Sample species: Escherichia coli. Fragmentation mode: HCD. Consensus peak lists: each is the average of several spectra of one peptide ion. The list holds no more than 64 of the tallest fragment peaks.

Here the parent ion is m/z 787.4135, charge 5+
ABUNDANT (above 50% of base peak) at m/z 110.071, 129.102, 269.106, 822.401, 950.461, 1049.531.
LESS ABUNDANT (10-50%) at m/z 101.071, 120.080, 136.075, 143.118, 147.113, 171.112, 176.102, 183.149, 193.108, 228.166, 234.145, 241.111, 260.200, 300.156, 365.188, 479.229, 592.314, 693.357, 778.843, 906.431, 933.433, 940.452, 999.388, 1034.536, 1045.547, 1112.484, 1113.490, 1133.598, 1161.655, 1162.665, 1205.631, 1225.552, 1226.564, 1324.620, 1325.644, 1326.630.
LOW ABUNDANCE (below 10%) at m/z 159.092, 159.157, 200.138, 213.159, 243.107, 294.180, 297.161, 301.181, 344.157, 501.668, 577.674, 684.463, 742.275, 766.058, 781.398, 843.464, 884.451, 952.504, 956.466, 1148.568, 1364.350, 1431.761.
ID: LDRLDEPSSNKVLPITIHGDAAVTGQGVVQETLNMSK
Est. probability: 0.90
Calculated monoisotopic mass: 3932.0313 Da | Explained intensity: 46% | Protein: 2-oxoglutarate dehydrogenase E1 component (sucA, P0AFG3) | Location: 338-374 | Organism: Escherichia coli | Order not fixed by the main ion series: L1-Q26, G27-V28
Peaks accounted for: 1049.531 -> y9 | 950.461 -> y8 | 129.102 -> y1-H2O | 110.071 -> immonium H | 822.401 -> y7 | 147.113 -> y1 | 933.433 -> y8-NH3 | 101.071 -> immonium Q | 479.229 -> y4 | 693.357 -> y6 | 234.145 -> y2 | 1205.631 -> y11 | 592.314 -> y5 | 365.188 -> y3 | 344.157 -> internal TGQG | 243.107 -> internal GQG